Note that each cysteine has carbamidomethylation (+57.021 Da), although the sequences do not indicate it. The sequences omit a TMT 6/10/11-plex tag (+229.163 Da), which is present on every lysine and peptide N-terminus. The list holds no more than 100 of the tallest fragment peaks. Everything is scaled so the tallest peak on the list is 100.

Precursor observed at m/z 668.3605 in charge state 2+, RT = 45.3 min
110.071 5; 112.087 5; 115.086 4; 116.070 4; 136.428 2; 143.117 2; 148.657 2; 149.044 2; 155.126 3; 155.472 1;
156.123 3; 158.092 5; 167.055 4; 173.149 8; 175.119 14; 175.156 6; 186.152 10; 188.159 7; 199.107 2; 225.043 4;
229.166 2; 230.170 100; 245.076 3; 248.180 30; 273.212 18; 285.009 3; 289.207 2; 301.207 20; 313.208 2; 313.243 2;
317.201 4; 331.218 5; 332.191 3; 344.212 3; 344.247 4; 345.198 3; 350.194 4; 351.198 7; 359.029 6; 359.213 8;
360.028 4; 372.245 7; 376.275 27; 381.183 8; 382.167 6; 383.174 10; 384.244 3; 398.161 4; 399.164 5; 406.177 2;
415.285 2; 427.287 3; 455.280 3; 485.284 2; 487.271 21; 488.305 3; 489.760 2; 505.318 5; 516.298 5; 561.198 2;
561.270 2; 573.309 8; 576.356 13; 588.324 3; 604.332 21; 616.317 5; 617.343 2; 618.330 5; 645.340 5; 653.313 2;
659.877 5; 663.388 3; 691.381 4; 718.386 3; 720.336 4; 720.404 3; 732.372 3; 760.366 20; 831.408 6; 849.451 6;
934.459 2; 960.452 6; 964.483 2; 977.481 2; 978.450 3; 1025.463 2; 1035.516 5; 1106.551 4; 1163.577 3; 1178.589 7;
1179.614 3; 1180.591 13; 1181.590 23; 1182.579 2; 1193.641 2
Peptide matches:
- AADEGSAEK: confident
Modified residues: only the fixed ones
Elemental formula: C50[13C]8H96N12[15N]2O21
Theoretical neutral mass: 1334.7084 Da
Bond coverage: 8 of 8
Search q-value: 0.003
Order not shown by the fragments: none
Explained peaks: 230.170: cleaved tag; 376.275: y1; 487.271: b3; 301.207: b1; 760.366: b6; 273.212: a1; 576.356: y3; 372.245: b2; 849.451: y6; 831.408: b7; 960.452: b8; 505.318: y2; 616.317: b4; 1035.516: y8; 344.247: a2; 720.404: y5; 732.372: a6; 663.388: y4; 964.483: y7

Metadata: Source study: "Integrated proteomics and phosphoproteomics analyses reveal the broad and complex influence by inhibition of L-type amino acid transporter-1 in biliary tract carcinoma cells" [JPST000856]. The specimen is from Homo sapiens. Experimental condition: strain: KKU-055; material: biliary tract cancer cells; extract: whole proteome. Proteolytic enzyme: trypsin. Spectra were acquired on Q Exactive.